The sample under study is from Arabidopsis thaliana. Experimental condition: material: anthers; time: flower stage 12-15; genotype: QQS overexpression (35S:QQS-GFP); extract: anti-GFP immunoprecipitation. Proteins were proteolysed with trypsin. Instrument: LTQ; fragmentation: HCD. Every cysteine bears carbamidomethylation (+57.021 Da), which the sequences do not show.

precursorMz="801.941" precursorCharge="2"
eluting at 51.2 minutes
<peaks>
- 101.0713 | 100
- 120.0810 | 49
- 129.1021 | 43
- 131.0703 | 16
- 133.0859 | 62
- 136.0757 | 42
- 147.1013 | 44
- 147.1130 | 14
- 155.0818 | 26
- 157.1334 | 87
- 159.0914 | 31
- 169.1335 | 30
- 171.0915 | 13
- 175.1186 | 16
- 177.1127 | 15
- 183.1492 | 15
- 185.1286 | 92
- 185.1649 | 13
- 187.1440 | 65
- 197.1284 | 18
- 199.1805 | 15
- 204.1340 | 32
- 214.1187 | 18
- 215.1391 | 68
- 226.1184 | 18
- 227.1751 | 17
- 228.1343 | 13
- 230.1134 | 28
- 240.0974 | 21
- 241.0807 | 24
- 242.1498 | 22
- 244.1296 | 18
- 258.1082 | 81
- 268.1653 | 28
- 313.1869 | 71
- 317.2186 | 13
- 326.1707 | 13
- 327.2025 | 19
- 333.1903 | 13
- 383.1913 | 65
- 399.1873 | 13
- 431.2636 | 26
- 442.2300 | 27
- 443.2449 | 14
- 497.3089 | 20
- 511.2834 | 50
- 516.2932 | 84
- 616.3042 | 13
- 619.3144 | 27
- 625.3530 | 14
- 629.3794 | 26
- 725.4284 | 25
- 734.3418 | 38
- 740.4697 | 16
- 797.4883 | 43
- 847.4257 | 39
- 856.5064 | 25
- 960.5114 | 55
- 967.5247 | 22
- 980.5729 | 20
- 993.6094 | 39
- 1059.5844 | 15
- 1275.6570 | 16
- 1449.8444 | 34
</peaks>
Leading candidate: TLLDTVLLDSQAASR (0.99)
Modifications: none; Molecular formula: C68H119N19O25; Calculated mass: 1601.8625 Da; Explained intensity: 24%; Order not fixed by the main ion series: T1-L2, S10-A12, A13-S14
Interpreted peaks:
101.0713  Imm-Q
175.1186  y1
187.1440  a2
197.1284  b2-H2O
215.1391  b2
333.1903  y3
443.2449  b4
619.3144  y6
625.3530  b6-H2O
734.3418  y7
847.4257  y8
960.5114  y9
1059.5844  y10
1275.6570  y12